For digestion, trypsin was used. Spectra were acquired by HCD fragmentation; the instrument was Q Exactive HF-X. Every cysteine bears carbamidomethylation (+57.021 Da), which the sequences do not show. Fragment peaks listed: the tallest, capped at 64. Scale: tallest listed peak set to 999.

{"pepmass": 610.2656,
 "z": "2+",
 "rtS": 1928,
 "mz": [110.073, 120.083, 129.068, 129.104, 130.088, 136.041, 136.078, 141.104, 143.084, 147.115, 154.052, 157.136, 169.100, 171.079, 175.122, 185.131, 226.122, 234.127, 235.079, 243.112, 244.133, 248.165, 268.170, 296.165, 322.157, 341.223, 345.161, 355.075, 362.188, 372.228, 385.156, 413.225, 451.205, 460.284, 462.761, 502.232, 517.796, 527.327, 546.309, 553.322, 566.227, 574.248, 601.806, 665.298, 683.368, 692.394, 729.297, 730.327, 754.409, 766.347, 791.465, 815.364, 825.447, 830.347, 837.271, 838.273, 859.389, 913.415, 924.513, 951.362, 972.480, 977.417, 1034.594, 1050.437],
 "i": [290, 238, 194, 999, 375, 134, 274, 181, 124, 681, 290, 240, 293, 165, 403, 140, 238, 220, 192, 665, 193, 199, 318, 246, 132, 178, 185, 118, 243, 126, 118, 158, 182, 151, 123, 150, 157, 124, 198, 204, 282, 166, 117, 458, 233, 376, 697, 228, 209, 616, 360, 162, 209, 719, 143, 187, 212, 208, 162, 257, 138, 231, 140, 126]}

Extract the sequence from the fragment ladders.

At charge 2+, a precursor m/z of 610.2656 gives a neutral mass of 1218.517 Da.

y series (read from the C-terminus; start 19.018, water plus a proton):
y1 175.122: +156.104 = R
y2 322.157: +147.035 = M(+15.99)
y3 451.205: +129.048 = E
y4 566.227: +115.022 = D
y5 729.297: +163.070 = Y
y6 830.347: +101.050 = T
y7 977.417: +147.070 = F
What is left from the last y ion to MH+: 242.11 = a mass that would fit E + L/I, or N + Q

Series: b; read from: N-terminus; start: a proton (1.007):
b? 129.068: +128.061 = a mass that would fit Q, or A + G
b? 243.112: +114.044 = N

Sequence with mass gaps: [128.061 Da]NFTYDEM(ox)R.

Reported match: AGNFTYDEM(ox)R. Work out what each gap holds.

128.061 = AG (calculated 128.059)
Peptide mass: 1218.498 Da (calculated).

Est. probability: 0.99
Labelled peaks: 120.083: imm F, 129.068: b2, 136.078: imm Y, 175.122: y1, 243.112: b3, 322.157: y2, 451.205: y3, 502.232: y4-CH4SO, 566.227: y4, 665.298: y5-CH4SO, 729.297: y5, 766.347: y6-CH4SO, 830.347: y6, 913.415: y7-CH4SO, 977.417: y7